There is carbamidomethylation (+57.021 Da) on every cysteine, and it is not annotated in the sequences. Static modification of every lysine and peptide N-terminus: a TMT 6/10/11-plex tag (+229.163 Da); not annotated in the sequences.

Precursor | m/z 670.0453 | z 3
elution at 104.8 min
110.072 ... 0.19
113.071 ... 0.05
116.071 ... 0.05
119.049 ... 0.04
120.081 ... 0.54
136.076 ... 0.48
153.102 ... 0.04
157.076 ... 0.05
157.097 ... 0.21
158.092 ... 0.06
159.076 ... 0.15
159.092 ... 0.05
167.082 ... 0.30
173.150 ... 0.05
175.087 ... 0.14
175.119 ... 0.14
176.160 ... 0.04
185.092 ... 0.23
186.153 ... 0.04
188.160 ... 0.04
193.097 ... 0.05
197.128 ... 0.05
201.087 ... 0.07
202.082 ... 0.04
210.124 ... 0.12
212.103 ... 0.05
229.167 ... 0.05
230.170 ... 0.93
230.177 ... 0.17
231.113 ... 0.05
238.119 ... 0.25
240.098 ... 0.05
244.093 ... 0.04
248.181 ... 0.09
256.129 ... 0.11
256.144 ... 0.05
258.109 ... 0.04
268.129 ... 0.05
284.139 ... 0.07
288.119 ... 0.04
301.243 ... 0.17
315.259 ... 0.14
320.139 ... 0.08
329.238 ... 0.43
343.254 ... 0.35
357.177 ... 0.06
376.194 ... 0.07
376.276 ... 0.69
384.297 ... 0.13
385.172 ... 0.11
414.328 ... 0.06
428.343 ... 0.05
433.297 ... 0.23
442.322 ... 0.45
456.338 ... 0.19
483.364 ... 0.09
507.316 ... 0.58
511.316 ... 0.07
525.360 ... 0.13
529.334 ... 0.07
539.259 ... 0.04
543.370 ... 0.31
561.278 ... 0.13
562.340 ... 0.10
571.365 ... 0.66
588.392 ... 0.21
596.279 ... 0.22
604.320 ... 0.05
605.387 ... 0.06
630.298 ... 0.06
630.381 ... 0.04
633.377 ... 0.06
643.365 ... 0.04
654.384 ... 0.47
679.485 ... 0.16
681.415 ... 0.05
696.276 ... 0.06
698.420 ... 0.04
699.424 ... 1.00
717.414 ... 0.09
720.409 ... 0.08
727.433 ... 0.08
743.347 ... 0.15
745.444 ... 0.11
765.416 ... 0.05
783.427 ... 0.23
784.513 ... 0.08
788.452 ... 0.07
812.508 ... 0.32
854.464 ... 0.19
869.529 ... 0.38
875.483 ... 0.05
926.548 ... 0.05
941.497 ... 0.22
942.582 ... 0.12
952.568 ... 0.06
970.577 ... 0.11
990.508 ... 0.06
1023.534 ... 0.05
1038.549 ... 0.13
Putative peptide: VIEQLGTPSAEFMK
Reliability: 0.99
Not ruled out: -
PTMs: only the fixed ones
Chemical formula: C85[13C]8H152N18[15N]2O26S
Calculated mass: 2007.1116 Da
Matched intensity: 62%
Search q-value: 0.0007
Labelled peaks:
120.081,imm(F)
157.097,internal PS-CO
159.076,internal GT
167.082,internal PS-H2O
185.092,internal PS
201.087,internal AE
230.170,whole tag
238.119,internal GTP-H2O
240.098,internal EQ-H2O
256.129,internal GTP
258.109,internal EQ
288.119,internal SAE
301.243,a1
329.238,b1
357.177,internal TPSA
376.276,y1
385.172,internal PSAE
414.328,a2
442.322,b2
507.316,y2
543.370,a3
571.365,b3
654.384,y3
681.415,b4-H2O
699.424,b4
765.416,y4-H2O
783.427,y4
784.513,a5
812.508,b5
854.464,y5
869.529,b6
941.497,y6
942.582,a7
952.568,b7-H2O
970.577,b7
1038.549,y7

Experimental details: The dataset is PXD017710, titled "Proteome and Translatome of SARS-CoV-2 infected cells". The analysed material came from Homo sapiens. The sample: run type: fraction series; material: cells; fraction: 5. Proteins were proteolysed with trypsin. MS2 spectra: HCD, acquired on Q Exactive HF.